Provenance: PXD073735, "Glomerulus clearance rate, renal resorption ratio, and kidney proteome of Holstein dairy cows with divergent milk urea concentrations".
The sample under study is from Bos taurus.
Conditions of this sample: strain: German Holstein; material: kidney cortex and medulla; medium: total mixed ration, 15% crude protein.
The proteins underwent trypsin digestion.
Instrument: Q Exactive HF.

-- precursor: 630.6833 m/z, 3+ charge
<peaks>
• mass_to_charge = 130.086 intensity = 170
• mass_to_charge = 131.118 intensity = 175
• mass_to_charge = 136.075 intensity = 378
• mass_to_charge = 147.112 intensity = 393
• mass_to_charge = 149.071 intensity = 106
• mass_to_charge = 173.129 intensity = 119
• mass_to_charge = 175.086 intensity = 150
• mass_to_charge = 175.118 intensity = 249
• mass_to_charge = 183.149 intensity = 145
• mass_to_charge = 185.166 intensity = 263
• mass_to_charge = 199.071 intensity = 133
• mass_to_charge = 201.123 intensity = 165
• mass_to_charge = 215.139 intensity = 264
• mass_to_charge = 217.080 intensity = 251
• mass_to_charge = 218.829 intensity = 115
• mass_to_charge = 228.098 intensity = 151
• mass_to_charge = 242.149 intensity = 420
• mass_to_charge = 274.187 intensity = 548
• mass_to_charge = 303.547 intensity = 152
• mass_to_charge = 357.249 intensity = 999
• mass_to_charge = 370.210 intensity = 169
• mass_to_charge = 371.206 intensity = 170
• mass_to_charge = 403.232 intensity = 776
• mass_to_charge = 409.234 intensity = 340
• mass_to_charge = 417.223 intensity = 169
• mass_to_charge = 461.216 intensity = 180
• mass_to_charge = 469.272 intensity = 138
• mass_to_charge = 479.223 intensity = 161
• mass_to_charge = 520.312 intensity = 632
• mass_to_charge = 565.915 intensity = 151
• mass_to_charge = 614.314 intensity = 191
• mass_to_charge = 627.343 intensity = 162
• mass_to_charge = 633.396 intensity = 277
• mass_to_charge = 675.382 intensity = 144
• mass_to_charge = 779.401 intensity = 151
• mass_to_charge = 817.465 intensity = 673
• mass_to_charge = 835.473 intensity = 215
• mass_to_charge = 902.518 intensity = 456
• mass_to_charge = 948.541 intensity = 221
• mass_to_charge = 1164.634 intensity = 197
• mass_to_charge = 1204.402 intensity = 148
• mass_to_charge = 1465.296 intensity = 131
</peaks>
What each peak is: y1 = 147.112; y3 = 357.249; y4 = 520.312; y5 = 633.396; y6 = 835.473; y7 = 948.541; y9 = 1164.634; b2 = 242.149; b3 = 370.210; b4 = 469.272; b6 = 627.343; y1-NH3 = 130.086; imm(Y) = 136.075
Match: LQQVGTVSELW(+15.99)IYPIK
Match probability: 0.90
Formula: C89H140N20O25 | Monoisotopic mass: 1889.0299 Da | Precursor error: -0.9 ppm | Explained intensity: 39% | Backbone bonds with an ion: 11 of 15 | Observed mass: 1889.028 Da | Order taken from the database: L1-Q2, G5-T6, S8-E9, P14-I15